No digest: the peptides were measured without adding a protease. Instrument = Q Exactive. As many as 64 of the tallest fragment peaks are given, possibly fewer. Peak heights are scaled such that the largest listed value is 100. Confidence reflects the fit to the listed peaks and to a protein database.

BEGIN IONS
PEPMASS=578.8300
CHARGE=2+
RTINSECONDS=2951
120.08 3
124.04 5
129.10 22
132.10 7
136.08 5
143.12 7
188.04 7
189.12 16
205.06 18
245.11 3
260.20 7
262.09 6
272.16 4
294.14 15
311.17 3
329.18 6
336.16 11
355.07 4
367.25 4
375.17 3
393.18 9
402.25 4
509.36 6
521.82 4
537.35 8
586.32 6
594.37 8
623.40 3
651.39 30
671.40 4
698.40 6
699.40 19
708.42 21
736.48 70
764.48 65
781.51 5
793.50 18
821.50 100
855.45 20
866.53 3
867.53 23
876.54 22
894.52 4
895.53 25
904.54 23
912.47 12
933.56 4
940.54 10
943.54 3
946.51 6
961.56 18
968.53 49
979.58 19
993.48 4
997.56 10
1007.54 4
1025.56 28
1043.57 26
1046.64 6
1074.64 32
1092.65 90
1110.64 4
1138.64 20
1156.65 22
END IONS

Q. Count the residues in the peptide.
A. Residue count: 12.

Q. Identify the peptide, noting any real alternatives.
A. LPRGLGGIGM(+15.99)GL - confident

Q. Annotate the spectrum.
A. 132.10: y1 +L | 189.12: y2 +G | 336.16: y3 +M(+15.99) | 393.18: y4 +G | 946.51: y10 | 1043.57: y11 +P | 367.25: b3 +LPR | 537.35: b5 +GL | 594.37: b6 +G | 651.39: b7 +G | 764.48: b8 +I | 821.50: b9 +G | 968.53: b10 +M(+15.99) | 1025.56: b11 +G | 272.16: y3-64 | 329.18: y4-64 | 375.17: y4-18 | 402.25: b9-18(2+) | 904.54: b10-64 | 961.56: b11-64 | 1007.54: b11-18 | 509.36: a5 | 623.40: a7 | 736.48: a8 | 940.54: a10 | 997.56: a11 | 1156.65: parent | 262.09: int. GM(+15.99)G

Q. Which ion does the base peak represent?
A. The identity of the m/z 821.50 peak is b9: the first 9 residues (LPRGLGGIG), charge 1+.